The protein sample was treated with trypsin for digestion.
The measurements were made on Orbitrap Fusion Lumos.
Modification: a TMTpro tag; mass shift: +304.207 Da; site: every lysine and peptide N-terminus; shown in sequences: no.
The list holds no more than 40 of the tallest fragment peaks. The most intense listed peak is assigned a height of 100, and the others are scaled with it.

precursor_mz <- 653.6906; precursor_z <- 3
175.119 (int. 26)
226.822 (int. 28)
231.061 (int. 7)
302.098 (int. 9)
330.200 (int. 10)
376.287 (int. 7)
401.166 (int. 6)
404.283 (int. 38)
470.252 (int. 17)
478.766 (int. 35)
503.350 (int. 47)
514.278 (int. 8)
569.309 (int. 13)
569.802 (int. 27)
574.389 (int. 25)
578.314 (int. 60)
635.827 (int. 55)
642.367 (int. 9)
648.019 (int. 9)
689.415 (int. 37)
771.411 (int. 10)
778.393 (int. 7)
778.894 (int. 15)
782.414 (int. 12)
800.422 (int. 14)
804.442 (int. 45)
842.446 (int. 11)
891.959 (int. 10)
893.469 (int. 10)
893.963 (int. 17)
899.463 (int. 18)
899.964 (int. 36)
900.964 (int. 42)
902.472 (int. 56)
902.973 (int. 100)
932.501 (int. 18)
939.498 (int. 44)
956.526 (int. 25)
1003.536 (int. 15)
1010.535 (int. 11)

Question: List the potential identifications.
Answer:
1. VVADDQAPAEQSLRR	secure

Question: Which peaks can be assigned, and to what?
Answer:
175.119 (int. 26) [y1]
226.822 (int. 28) [unassigned]
231.061 (int. 7) [internal-DD]
302.098 (int. 9) [internal-ADD]
330.200 (int. 10) [y5 2+]
376.287 (int. 7) [a1]
401.166 (int. 6) [internal-VADD]
404.283 (int. 38) [b1]
470.252 (int. 17) [y8-NH3 2+]
478.766 (int. 35) [y8 2+]
503.350 (int. 47) [b2]
514.278 (int. 8) [unassigned]
569.309 (int. 13) [y10-H2O 2+]
569.802 (int. 27) [y10-NH3 2+]
574.389 (int. 25) [b3]
578.314 (int. 60) [y10 2+]
635.827 (int. 55) [y11 2+]
642.367 (int. 9) [y5-NH3]
648.019 (int. 9) [p-NH3 3+]
689.415 (int. 37) [b4]
771.411 (int. 10) [y6-NH3]
778.393 (int. 7) [y14 2+]
778.894 (int. 15) [unassigned]
782.414 (int. 12) [unassigned]
800.422 (int. 14) [unassigned]
804.442 (int. 45) [b5]
842.446 (int. 11) [y7-NH3]
891.959 (int. 10) [unassigned]
893.469 (int. 10) [unassigned]
893.963 (int. 17) [unassigned]
899.463 (int. 18) [unassigned]
899.964 (int. 36) [unassigned]
900.964 (int. 42) [unassigned]
902.472 (int. 56) [unassigned]
902.973 (int. 100) [unassigned]
932.501 (int. 18) [b6]
939.498 (int. 44) [y8-NH3]
956.526 (int. 25) [y8]
1003.536 (int. 15) [b7]
1010.535 (int. 11) [y9-NH3]